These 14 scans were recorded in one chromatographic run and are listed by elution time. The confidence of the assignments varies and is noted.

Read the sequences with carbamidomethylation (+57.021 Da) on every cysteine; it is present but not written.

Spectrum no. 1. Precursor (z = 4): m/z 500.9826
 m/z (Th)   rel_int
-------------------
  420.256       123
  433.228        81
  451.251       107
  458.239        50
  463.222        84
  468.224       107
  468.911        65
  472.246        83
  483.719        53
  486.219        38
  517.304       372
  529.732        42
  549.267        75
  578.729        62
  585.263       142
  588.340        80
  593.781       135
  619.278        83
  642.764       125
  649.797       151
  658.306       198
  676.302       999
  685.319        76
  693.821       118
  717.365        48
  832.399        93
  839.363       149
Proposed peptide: KSHSS[+79.9663]PSLHQDEAPTTAK (tentative, 50%); or KSHS[+79.9663]SPSLHQDEAPTTAK (doubtful, 15%); or KS[+79.9663]HSSPSLHQDEAPTTAK (doubtful, 15%); or KSHSSPS[+79.9663]LHQDEAPTTAK (doubtful, 10%)
The fragments leave the site open.
Organism: Homo sapiens
Assignments (first sequence): b9-98^2 (472.246) | y5 (517.304) | y10^2 (549.267) | b10^2 (585.263) | y6 (588.340) | b11-98^2 (593.781) | b11^2 (642.764) | b12-98^2 (658.306) | b13-98^2 (693.821) | y7 (717.365) | y8 (832.399)

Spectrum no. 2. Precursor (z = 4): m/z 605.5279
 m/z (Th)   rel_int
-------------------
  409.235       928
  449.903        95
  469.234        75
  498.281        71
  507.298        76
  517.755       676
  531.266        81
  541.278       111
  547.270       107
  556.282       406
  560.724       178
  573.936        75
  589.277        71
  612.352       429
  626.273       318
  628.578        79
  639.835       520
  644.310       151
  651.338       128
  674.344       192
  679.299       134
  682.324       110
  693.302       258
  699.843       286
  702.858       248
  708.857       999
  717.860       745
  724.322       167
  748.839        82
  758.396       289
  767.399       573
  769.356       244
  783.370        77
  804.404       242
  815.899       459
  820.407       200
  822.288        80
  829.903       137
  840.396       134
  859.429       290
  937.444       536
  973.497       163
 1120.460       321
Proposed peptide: NLAPHHAS[+79.9663]PDPPAPPASASDPHR (fairly confident, 90%)
Calculated mass: 2418.0866 Da
Matched intensity: 33%
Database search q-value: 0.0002
Organism: Homo sapiens
Assignments: y3 (409.235) | y9^2 (469.234) | y10^2 (517.755) | b10^2 (560.724) | b13-98^2 (644.310) | y6 (682.324) | b13^2 (693.302) | y7 (769.356) | b17-98^2 (820.407) | y8 (840.396) | y9 (937.444) | b10 (1120.460)

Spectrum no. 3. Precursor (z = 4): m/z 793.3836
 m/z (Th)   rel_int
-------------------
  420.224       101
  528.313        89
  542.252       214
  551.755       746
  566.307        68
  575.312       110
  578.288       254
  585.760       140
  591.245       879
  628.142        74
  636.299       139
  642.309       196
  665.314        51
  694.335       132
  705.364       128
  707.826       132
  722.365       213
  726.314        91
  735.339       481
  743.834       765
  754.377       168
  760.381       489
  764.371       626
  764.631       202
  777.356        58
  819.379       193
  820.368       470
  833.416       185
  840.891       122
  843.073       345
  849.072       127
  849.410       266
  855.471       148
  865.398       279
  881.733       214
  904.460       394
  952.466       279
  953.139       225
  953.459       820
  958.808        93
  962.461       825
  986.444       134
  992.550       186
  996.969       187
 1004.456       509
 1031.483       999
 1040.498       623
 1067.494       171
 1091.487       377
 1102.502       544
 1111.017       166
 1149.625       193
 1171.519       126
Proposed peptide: AKAEKPPLSASS[+79.9663]PQQRPPEPETGESAGTSR (leaning, 75%); or AKAEKPPLS[+79.9663]ASSPQQRPPEPETGESAGTSR (doubtful, 10%); or AKAEKPPLSAS[+79.9663]SPQQRPPEPETGESAGTSR (doubtful, 5%)
The fragments leave the site open.
Organism: Homo sapiens
Assignments (first sequence): y4 (420.224) | b5 (528.313) | b12-98^2 (575.312) | y6 (578.288) | y14^2 (707.826) | y15-17^2 (777.356) | y16-18^2 (840.891) | y9 (865.398) | y25^3 (881.733) | y18-18^2 (953.459) | y18^2 (962.461) | y19-98^2 (996.969) | y11 (1091.487) | b12-98 (1149.625)

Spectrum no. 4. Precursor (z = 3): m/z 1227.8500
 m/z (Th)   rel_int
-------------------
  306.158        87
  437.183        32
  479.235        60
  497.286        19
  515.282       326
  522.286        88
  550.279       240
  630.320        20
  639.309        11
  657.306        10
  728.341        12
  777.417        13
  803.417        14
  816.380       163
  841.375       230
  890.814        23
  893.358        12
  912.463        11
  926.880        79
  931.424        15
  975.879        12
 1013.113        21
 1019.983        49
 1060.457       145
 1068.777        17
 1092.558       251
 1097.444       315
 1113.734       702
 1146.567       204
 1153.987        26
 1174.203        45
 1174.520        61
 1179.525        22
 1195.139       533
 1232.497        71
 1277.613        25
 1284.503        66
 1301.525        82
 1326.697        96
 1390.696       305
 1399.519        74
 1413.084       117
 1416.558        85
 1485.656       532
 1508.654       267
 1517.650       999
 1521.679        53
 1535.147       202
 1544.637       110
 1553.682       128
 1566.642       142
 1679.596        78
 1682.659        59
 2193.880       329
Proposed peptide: MLPHAPGVQM[+15.9949]QAIPEDAVHEDS[+79.9663]GDEDGEDPDKR (confident, 99%)
Calculated mass: 3680.5396 Da
Matched intensity: 52%
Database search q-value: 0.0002
Organism: Homo sapiens
Assignments: internal PHA (306.158) | b4 (479.235) | y4-18 (497.286) | a5 (522.286) | b5 (550.279) | y5 (630.320) | b12^2 (639.309) | internal PGVQM[+15.9949]Q (657.306) | b8 (803.417) | y7 (816.380) | y15^2 (890.814) | y17-98^2 (926.880) | y8 (931.424) | y17^2 (975.879) | b19^2 (1019.983) | y9 (1060.457) | y20-98^2 (1097.444) | y21-98^2 (1153.987) | y11 (1232.497) | b12 (1277.613) | y12-98 (1301.525) | b13-64 (1326.697) | b13 (1390.696) | y12 (1399.519) | b27-98^2 (1413.084) | y13-98 (1416.558) | y28-98^2 (1517.650) | b29-98^2 (1535.147) | y28^2 (1566.642) | y15-98 (1682.659) | y20-98 (2193.880)

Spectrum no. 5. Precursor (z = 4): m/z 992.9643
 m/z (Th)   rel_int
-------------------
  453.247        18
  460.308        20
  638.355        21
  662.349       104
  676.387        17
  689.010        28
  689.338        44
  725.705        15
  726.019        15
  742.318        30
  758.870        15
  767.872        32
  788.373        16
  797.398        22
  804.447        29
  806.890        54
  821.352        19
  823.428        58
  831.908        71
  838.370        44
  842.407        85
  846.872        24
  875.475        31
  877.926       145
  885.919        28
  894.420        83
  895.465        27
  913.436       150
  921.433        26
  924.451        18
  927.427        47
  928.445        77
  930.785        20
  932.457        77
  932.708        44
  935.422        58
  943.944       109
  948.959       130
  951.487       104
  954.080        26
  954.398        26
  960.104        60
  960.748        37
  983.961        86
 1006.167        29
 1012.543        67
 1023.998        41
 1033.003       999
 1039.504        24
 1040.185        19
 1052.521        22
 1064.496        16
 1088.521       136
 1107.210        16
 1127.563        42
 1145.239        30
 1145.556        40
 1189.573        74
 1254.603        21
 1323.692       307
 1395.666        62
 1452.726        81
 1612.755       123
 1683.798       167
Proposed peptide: GSS[+79.9663]PQNTTTPKPSVEGQQPAAAAACEPVDHAQSESILK (doubtful, 30%); or GSSPQNTTT[+79.9663]PKPSVEGQQPAAAAACEPVDHAQSESILK (doubtful, 30%); or GSSPQNT[+79.9663]TTPKPSVEGQQPAAAAACEPVDHAQSESILK (doubtful, 10%); or GSSPQNTT[+79.9663]TPKPSVEGQQPAAAAACEPVDHAQSESILK (doubtful, 10%); or something unlisted (doubtful, 20%)
The fragments leave the site open.
Assignments (first sequence): internal PAAAAA (453.247) | y4 (460.308) | internal PKPSVE (638.355) | y12^2 (662.349) | y6 (676.387) | y20^3 (689.010) | y7 (804.447) | y14^2 (806.890) | y15^2 (842.407) | y8 (875.475) | y16^2 (877.926) | y17^2 (913.436) | y27^3 (930.785) | y18^2 (948.959) | y9 (1012.543) | y20-18^2 (1023.998) | y20^2 (1033.003) | y30^3 (1039.504) | y21-17^2 (1088.521) | y10 (1127.563) | y23^2 (1189.573) | y12 (1323.692) | y27^2 (1395.666) | y13 (1452.726) | y14 (1612.755) | y15 (1683.798)

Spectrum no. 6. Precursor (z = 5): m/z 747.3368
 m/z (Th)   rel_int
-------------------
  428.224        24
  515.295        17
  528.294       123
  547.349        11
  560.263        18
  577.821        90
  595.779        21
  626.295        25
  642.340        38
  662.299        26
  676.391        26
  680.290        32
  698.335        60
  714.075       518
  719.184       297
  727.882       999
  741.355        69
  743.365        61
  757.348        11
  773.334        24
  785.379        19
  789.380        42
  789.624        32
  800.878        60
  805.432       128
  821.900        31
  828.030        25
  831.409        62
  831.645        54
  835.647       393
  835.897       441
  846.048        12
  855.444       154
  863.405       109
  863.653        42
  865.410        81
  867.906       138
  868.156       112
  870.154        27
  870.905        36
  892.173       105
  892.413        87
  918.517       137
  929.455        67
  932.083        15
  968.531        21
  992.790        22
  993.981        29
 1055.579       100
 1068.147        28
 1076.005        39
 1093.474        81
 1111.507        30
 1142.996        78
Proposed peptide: S[+79.9663]PEGEQEDRPGLHAYEKEDSDEVHLEELSLSK (fairly confident, 85%); or something unlisted (doubtful, 15%)
Calculated mass: 3731.6476 Da
Matched intensity: 18%
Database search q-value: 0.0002
Organism: Homo sapiens
Assignments: y9^2 (528.294) | y5 (547.349) | y10^2 (577.821) | y11^2 (642.340) | y6 (676.391) | y13^2 (743.365) | y14^2 (800.878) | y7 (805.432) | y15^2 (865.410) | y8 (918.517) | y16^2 (929.455) | y17^2 (993.981) | y9 (1055.579)

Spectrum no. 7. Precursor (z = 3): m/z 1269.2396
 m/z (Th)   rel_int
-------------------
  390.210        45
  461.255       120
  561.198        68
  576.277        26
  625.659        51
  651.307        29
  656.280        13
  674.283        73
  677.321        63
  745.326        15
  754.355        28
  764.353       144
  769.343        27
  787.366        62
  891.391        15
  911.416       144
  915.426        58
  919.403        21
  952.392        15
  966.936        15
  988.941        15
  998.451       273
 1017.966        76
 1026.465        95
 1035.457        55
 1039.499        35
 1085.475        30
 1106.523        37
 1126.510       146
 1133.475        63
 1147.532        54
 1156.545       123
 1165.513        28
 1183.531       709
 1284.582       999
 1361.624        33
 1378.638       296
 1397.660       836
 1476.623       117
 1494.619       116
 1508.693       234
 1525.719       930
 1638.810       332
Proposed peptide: STST[+79.9663]PNVHMVSTTAPM[+15.9949]DSNLIQLTGQSFSTDAAGSR (doubtful, 30%); or STSTPNVHMVS[+79.9663]TTAPM[+15.9949]DSNLIQLTGQSFSTDAAGSR (doubtful, 15%); or STS[+79.9663]TPNVHMVSTTAPM[+15.9949]DSNLIQLTGQSFSTDAAGSR (doubtful, 10%); or S[+79.9663]TSTPNVHMVSTTAPM[+15.9949]DSNLIQLTGQSFSTDAAGSR (doubtful, 10%); or something unlisted (doubtful, 35%)
The fragments leave the site open.
Assignments (first sequence): y4 (390.210) | internal PM[+15.9949]DSN (561.198) | y6 (576.277) | internal PM[+15.9949]DSNL (674.283) | y7 (677.321) | y15-18^2 (754.355) | y8 (764.353) | y9 (911.416) | y10 (998.451) | b20-98^2 (1035.457) | y11 (1126.510) | y22-18^2 (1147.532) | y22^2 (1156.545) | y12-18 (1165.513) | y12 (1183.531) | y13 (1284.582) | y14 (1397.660) | b14-18 (1476.623) | b14 (1494.619) | y15-17 (1508.693) | y15 (1525.719) | y16 (1638.810)

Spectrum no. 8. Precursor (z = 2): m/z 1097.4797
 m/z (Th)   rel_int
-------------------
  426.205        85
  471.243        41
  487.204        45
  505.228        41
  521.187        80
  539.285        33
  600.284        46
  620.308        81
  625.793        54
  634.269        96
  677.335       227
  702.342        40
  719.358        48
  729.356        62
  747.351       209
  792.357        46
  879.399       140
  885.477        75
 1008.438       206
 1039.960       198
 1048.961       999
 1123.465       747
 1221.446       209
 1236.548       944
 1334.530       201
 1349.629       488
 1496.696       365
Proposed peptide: LIEDEFIIDESDQSFAS[+79.9663]R (tentative, 50%); or LIEDEFIIDESDQS[+79.9663]FASR (tentative, 45%)
The fragments leave the site open.
Organism: Homo sapiens
Assignments (first sequence): b4 (471.243) | internal IEDE (487.204) | internal DEFI (505.228) | internal EDEF (521.187) | b5 (600.284) | y6-98 (677.335) | a6 (719.358) | b6 (747.351) | y7-98 (792.357) | y8-98 (879.399) | y9-98 (1008.438) | y10-98 (1123.465) | y10 (1221.446) | y11-98 (1236.548) | y11 (1334.530) | y12-98 (1349.629) | y13-98 (1496.696)

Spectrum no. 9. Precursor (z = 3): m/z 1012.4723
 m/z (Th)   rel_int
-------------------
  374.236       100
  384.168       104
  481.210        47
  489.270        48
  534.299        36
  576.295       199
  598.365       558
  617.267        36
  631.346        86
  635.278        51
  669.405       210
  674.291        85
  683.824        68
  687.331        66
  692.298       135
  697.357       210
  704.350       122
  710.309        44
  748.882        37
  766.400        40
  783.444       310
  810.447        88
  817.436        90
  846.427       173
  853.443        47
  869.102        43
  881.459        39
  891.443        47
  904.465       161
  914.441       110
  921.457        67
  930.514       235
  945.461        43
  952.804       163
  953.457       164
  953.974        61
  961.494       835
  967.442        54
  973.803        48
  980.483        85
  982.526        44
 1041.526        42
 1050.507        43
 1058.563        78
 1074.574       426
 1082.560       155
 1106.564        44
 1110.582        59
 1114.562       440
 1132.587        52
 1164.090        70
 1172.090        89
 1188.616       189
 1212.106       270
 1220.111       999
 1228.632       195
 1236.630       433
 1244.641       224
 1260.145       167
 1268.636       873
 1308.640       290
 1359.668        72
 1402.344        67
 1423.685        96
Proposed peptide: TGSSS[+79.9663]PPGGPPKPGSQLDSM[+15.9949]LGSLQSDLNK (tentative, 45%); or TGS[+79.9663]SSPPGGPPKPGSQLDSM[+15.9949]LGSLQSDLNK (doubtful, 15%); or TGSS[+79.9663]SPPGGPPKPGSQLDSM[+15.9949]LGSLQSDLNK (doubtful, 15%); or T[+79.9663]GSSSPPGGPPKPGSQLDSM[+15.9949]LGSLQSDLNK (doubtful, 15%)
The fragments leave the site open.
Organism: Homo sapiens
Assignments (first sequence): y3 (374.236) | y4 (489.270) | internal PGGPPK (534.299) | y5 (576.295) | y6-17 (687.331) | y6 (704.350) | b9-98 (710.309) | y7 (817.436) | y8 (904.465) | y18-64^2 (921.457) | y18^2 (953.457) | y9 (961.494) | y10 (1074.574) | y21-64^2 (1082.560) | y21^2 (1114.562) | y24^2 (1220.111) | y25-64^2 (1236.630) | y12-64 (1244.641) | y25-17^2 (1260.145) | y25^2 (1268.636) | y12 (1308.640) | y13-64 (1359.668) | y13 (1423.685)

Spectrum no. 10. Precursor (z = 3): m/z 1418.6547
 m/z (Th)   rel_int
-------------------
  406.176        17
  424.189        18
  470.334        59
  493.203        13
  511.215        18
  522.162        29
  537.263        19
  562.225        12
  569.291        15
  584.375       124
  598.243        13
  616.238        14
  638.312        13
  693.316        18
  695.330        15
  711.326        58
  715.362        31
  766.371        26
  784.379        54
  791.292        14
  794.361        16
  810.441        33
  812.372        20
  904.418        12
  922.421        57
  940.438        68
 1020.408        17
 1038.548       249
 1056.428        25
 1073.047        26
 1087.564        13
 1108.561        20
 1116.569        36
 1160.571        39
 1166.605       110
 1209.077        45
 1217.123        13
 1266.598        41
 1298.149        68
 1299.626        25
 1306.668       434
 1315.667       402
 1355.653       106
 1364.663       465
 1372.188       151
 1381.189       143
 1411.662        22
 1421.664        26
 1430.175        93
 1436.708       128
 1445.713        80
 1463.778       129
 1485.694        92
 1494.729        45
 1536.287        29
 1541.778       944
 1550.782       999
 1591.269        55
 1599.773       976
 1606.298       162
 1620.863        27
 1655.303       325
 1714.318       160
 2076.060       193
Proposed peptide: SSS[+79.9663]PTSSLTQPIEMPTLSSS[+79.9663]PTEERPTVGPGQQDNPLLK (tentative, 55%); or SS[+79.9663]SPTSSLTQPIEMPTLSSS[+79.9663]PTEERPTVGPGQQDNPLLK (doubtful, 15%); or S[+79.9663]SSPTSSLTQPIEMPTLSSS[+79.9663]PTEERPTVGPGQQDNPLLK (doubtful, 5%); or something unlisted (doubtful, 25%)
The fragments leave the site open.
Assignments (first sequence): y4 (470.334) | b5-18 (522.162) | y5 (584.375) | y15^2 (810.441) | y19^2 (1038.548) | b10 (1056.428) | y20-98^2 (1073.047) | y21-98^2 (1116.569) | y11 (1166.605) | y22^2 (1209.077) | y25-98^2 (1315.667) | y25-18^2 (1355.653) | y25^2 (1364.663) | y26-98^2 (1381.189) | y26-17^2 (1421.664) | y26^2 (1430.175) | y27-98^2 (1445.713) | y14 (1463.778) | y27-18^2 (1485.694) | y27^2 (1494.729) | y29-98^2 (1550.782) | y29-17^2 (1591.269) | y29^2 (1599.773) | y30-17^2 (1655.303) | y31^2 (1714.318) | y19 (2076.060)

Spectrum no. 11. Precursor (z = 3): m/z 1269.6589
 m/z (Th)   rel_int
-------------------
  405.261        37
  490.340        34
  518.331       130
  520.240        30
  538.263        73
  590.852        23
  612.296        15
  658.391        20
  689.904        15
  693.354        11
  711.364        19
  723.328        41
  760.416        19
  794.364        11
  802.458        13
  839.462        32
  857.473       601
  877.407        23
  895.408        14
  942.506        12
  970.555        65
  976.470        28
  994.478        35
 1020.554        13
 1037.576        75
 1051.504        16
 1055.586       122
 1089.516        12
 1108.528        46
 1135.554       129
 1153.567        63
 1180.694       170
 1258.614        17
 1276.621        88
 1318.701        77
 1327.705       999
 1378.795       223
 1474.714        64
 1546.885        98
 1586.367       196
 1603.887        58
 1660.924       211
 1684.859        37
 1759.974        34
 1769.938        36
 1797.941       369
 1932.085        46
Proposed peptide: AS[+79.9663]PATQPPPLLPPSATGPDATVGGPAPTPLLPPSATASVK (leaning, 70%); or ASPAT[+79.9663]QPPPLLPPSATGPDATVGGPAPTPLLPPSATASVK (doubtful, 20%)
The fragments leave the site open.
Organism: Homo sapiens
Assignments (first sequence): internal PPPLL (518.331) | b6-98 (538.263) | y12^2 (590.852) | y14^2 (689.904) | y8 (760.416) | y17^2 (802.458) | y9-18 (839.462) | y9 (857.473) | b10-98 (942.506) | y10 (970.555) | b11-98 (1055.586) | b11-18 (1135.554) | b11 (1153.567) | y12 (1180.694) | y29-18^2 (1318.701) | y29^2 (1327.705) | y14 (1378.795) | y16 (1546.885) | y34^2 (1586.367) | y17 (1603.887) | y18 (1660.924) | y21 (1932.085)

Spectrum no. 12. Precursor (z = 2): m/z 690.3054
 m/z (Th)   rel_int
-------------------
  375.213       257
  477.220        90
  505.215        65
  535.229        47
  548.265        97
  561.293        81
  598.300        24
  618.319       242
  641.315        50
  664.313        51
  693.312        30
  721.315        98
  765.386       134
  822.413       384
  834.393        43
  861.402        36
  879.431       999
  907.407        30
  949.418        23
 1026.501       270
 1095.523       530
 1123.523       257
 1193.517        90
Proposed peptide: SVS[+79.9663]FGGFGWIDK (confident, 98%)
Calculated mass: 1378.5959 Da
Matched intensity: 78%
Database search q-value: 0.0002
Organism: Homo sapiens
Assignments: y10-98^2 (548.265) | y4 (561.293) | y5 (618.319) | precursor-98^2 (641.315) | b7-98 (664.313) | b8-98 (721.315) | y6 (765.386) | y7 (822.413) | y8 (879.431) | b9-98 (907.407) | y9 (1026.501) | y10-98 (1095.523) | y10 (1193.517)

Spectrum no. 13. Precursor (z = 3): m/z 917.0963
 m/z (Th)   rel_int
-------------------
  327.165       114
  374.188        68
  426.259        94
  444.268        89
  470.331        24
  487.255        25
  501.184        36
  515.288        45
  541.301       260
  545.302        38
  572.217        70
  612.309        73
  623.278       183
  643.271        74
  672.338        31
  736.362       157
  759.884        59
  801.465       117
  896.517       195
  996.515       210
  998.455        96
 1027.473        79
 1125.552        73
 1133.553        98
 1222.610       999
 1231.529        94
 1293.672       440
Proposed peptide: T[+79.9663]PSYSISSTLNPQAPEFILGCTASK (doubtful, 30%); or TPSYS[+79.9663]ISSTLNPQAPEFILGCTASK (doubtful, 15%); or TPS[+79.9663]YSISSTLNPQAPEFILGCTASK (doubtful, 10%); or TPSYSIS[+79.9663]STLNPQAPEFILGCTASK (doubtful, 10%); or something unlisted (doubtful, 35%)
The fragments leave the site open.
Assignments (first sequence): internal PEFI (487.255) | y6 (623.278) | y7 (736.362) | y14^2 (759.884) | y9 (996.515) | y10 (1125.552) | b11-98 (1133.553) | y11 (1222.610) | b11 (1231.529)

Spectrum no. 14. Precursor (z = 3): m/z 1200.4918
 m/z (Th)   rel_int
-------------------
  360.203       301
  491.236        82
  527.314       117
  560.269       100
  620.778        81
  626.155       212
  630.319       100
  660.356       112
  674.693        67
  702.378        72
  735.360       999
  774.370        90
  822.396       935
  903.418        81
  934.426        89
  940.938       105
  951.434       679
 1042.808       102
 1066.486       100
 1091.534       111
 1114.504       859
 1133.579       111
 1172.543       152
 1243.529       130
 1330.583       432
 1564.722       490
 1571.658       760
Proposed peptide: EKPSFIDLETFNAGS[+79.9663]DVGS[+79.9663]DSEYESPFMGGAR (doubtful, 25%); or EKPS[+79.9663]FIDLETFNAGSDVGS[+79.9663]DSEYESPFMGGAR (doubtful, 25%); or EKPSFIDLET[+79.9663]FNAGSDVGS[+79.9663]DSEYESPFMGGAR (doubtful, 25%); or something unlisted (doubtful, 25%)
The fragments leave the site open.
Assignments (first sequence): y4 (360.203) | y5 (491.236) | internal PSFID (560.269) | b6 (702.378) | y7 (735.360) | y8 (822.396) | y9-17 (934.426) | y9 (951.434) | y10 (1114.504) | y11 (1243.529) | y12 (1330.583) | y15-98 (1571.658)

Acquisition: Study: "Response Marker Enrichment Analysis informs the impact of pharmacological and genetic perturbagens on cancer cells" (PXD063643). Sample organism: Homo sapiens. Conditions of this sample: strain: P31/FUJ; material: acute myeloid leukaemia cell line cells; health: acute myeloid leukaemia; extract: phosphopeptide enrichment (TiO2). Protease used: trypsin. Spectra were acquired on Q Exactive.